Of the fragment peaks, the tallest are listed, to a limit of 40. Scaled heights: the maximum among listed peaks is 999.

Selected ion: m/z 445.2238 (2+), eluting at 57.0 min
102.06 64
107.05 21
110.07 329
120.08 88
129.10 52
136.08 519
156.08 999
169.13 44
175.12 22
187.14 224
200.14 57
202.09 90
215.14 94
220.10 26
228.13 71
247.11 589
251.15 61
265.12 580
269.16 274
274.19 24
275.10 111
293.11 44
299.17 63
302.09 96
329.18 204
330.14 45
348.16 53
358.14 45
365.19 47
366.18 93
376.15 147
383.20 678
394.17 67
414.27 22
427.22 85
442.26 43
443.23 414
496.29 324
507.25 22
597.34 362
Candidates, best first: {"EYTINLH": 0.99}
Elemental formula: C40H60N10O13 | Error: -1.2 ppm | Bond coverage: 5 of 6 | Specificity: one end was not made by the enzyme | Stretches of unproven order: E1-Y2
Peaks accounted for:
ion	m/z
a1	102.06
imm. H	110.07
imm. Y	136.08
y1	156.08
int TI-28	187.14
int IN-28	200.14
int TI	215.14
int IN	228.13
y2-18	251.15
a2	265.12
y2	269.16
b2-18	275.10
b2	293.11
y5^2	299.17
int TIN	329.18
y3-18	365.19
y3-17	366.18
b3-18	376.15
y3	383.20
int TINL	442.26
y4	496.29
y5	597.34

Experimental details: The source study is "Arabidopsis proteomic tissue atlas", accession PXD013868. The analysed material came from Arabidopsis thaliana. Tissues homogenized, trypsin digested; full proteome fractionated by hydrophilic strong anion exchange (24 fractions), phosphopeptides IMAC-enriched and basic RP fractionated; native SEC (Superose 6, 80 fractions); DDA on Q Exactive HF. Conditions of this sample: strain: Columbia-0; genotype: wild type. The enzyme used for digestion was trypsin. Data were collected with HCD fragmentation on Q Exactive HF.